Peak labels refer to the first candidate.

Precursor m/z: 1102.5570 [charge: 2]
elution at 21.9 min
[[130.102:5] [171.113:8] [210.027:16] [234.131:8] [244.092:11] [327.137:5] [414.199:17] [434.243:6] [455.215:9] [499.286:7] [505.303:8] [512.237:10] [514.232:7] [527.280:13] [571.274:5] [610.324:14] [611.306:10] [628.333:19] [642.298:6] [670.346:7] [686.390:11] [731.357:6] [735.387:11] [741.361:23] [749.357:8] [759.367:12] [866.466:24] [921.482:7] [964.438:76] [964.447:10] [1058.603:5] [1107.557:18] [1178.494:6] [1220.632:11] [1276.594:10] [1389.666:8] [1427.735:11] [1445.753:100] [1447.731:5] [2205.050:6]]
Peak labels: 505.303 -> y5, 735.387 -> y7 +TE, 921.482 -> y9 +SV, 1107.557 -> y11 +GE, 1220.632 -> y12 +L, 1445.753 -> y14 +PQ, 171.113 -> b2 +AV, 414.199 -> b4 +EN, 527.280 -> b5 +I, 628.333 -> b6 +T, 759.367 -> b7 +M, 1427.735 -> y14-H2O, 610.324 -> b6-H2O, 611.306 -> b6-NH3, 741.361 -> b7-H2O, 499.286 -> a5, 244.092 -> int(EN)
Hits:
#1 AVENITMPQLGESVTEGTISK (0.99)
PTMs: none | Formula: C93H158N24O35S | Intensity explained: 53% | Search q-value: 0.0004 | Order not shown by the fragments: A1-V2, E3-N4, P8-Q9, G11-E12, S13-V14, T15-E16, G17-K21

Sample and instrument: Derived from Bacillus thuringiensis. The study tested the toxicity of Bacillus thuringiensis crystal proteins (Cry5, Cry21, App6, Xpp55) against the root-knot nematodes Meloidogyne javanica and M. incognita, in vitro and in planta with wild Bt strains. A single proteomic run was acquired, probably to identify the crystal proteins of a Bt strain. Digest: trypsin. Data acquired on TripleTOF 6600.